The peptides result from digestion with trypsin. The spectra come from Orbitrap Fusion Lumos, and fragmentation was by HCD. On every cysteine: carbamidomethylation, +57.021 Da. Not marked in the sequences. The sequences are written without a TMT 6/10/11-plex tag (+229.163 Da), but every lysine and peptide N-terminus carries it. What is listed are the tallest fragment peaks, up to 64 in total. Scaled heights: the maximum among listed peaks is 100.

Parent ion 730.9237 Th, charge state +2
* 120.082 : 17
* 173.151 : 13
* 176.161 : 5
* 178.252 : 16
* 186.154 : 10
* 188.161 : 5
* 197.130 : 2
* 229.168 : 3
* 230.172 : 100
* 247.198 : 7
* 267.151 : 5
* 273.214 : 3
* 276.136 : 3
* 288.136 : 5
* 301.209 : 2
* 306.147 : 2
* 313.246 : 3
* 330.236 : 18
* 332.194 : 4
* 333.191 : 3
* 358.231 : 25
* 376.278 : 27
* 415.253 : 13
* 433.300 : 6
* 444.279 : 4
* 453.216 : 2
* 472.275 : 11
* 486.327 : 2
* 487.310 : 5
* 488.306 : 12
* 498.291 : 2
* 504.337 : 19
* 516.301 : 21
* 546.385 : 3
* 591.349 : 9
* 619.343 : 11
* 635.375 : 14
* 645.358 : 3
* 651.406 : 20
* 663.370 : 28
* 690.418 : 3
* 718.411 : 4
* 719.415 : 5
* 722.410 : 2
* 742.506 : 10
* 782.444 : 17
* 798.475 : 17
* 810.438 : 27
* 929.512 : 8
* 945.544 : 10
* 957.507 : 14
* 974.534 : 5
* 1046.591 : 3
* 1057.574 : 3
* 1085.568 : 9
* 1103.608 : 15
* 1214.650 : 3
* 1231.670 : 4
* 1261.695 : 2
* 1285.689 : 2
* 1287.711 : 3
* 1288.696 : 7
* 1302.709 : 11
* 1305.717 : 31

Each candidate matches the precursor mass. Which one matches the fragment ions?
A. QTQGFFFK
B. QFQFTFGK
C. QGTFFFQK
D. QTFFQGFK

Option C: QGTFFFQK. Matched b and y ion counts: 4 for A, 5 for B, 14 for C and 4 for D.

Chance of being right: 99%
Peak labels: [(376.28, "y1"), (504.34, "y2"), (651.41, "y3"), (798.48, "y4"), (945.54, "y5"), (1046.59, "y6"), (1103.61, "y7"), (358.23, "b1"), (415.25, "b2"), (516.30, "b3"), (663.37, "b4"), (810.44, "b5"), (957.51, "b6"), (1085.57, "b7"), (486.33, "y2-H2O"), (487.31, "y2-NH3"), (498.29, "b3-H2O"), (645.36, "b4-H2O"), (330.24, "a1"), (488.31, "a3"), (635.38, "a4"), (782.44, "a5"), (929.51, "a6"), (1057.57, "a7"), (722.41, "precursor-NH3 2+"), (276.14, "FQ internal"), (288.14, "GTF-H2O internal"), (306.15, "GTF internal"), (453.22, "GTFF internal"), (120.08, "imm. F"), (230.17, "cleaved tag")]